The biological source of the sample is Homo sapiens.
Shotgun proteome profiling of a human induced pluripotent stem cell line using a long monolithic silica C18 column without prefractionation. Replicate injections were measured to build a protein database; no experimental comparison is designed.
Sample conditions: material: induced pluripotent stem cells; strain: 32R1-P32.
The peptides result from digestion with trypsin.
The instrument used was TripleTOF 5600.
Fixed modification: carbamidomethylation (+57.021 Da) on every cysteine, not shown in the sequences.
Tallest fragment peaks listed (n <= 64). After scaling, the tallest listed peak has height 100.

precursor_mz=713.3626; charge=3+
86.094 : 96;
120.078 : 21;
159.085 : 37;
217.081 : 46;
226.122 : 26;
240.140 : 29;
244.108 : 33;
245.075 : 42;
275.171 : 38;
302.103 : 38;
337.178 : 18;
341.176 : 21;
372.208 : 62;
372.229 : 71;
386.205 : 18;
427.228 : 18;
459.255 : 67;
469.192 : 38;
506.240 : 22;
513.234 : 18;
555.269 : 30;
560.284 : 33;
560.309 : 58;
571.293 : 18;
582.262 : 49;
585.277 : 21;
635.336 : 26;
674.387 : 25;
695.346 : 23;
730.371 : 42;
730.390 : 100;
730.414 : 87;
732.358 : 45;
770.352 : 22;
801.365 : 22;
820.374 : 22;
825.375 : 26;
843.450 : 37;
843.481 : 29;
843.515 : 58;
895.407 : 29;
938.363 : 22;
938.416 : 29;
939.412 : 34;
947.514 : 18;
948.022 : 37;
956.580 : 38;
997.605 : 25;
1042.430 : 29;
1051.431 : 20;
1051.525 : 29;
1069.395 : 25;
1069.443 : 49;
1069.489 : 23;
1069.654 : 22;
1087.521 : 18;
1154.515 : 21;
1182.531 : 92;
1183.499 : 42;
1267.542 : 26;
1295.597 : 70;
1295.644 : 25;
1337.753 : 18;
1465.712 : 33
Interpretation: DEGWLAEHMLILGITSPAGK
Assignment confidence: secure
Modified residues: none | Formula: C96H152N24O29S | Calculated mass: 2137.0878 Da | Mass error: -10.2 ppm | Explained intensity: 46% | Bond coverage: 13 of 19 | From protein: Phosphoenolpyruvate carboxykinase [GTP], mitochondrial (PCK2, Q16822) | Position in protein: 275-294 | Observed mass: 2137.066 Da | Stretches of unproven order: D1-E2, W4-E7, A18-K20
Interpreted peaks:
86.094 : 96 <imm(L/I)>;
120.078 : 21 <n/a>;
159.085 : 37 <n/a>;
217.081 : 46 <a2>;
226.122 : 26 <n/a>;
240.140 : 29 <n/a>;
244.108 : 33 <internal GW>;
245.075 : 42 <b2>;
275.171 : 38 <y3>;
302.103 : 38 <b3>;
337.178 : 18 <n/a>;
341.176 : 21 <n/a>;
372.208 : 62 <n/a>;
372.229 : 71 <y4>;
386.205 : 18 <n/a>;
427.228 : 18 <n/a>;
459.255 : 67 <y5>;
469.192 : 38 <n/a>;
506.240 : 22 <n/a>;
513.234 : 18 <n/a>;
555.269 : 30 <n/a>;
560.284 : 33 <n/a>;
560.309 : 58 <y6>;
571.293 : 18 <n/a>;
582.262 : 49 <n/a>;
585.277 : 21 <n/a>;
635.336 : 26 <n/a>;
674.387 : 25 <n/a>;
695.346 : 23 <n/a>;
730.371 : 42 <n/a>;
730.390 : 100 <n/a>;
730.414 : 87 <y8>;
732.358 : 45 <n/a>;
770.352 : 22 <n/a>;
801.365 : 22 <n/a>;
820.374 : 22 <n/a>;
825.375 : 26 <n/a>;
843.450 : 37 <n/a>;
843.481 : 29 <y9>;
843.515 : 58 <n/a>;
895.407 : 29 <n/a>;
938.363 : 22 <n/a>;
938.416 : 29 <b8>;
939.412 : 34 <b8 13C>;
947.514 : 18 <y18^2+>;
948.022 : 37 <y18^2+ 13C>;
956.580 : 38 <y10>;
997.605 : 25 <n/a>;
1042.430 : 29 <n/a>;
1051.431 : 20 <b9-H2O>;
1051.525 : 29 <n/a>;
1069.395 : 25 <n/a>;
1069.443 : 49 <b9>;
1069.489 : 23 <n/a>;
1069.654 : 22 <y11>;
1087.521 : 18 <n/a>;
1154.515 : 21 <n/a>;
1182.531 : 92 <b10>;
1183.499 : 42 <n/a>;
1267.542 : 26 <n/a>;
1295.597 : 70 <b11>;
1295.644 : 25 <n/a>;
1337.753 : 18 <y13>;
1465.712 : 33 <b13>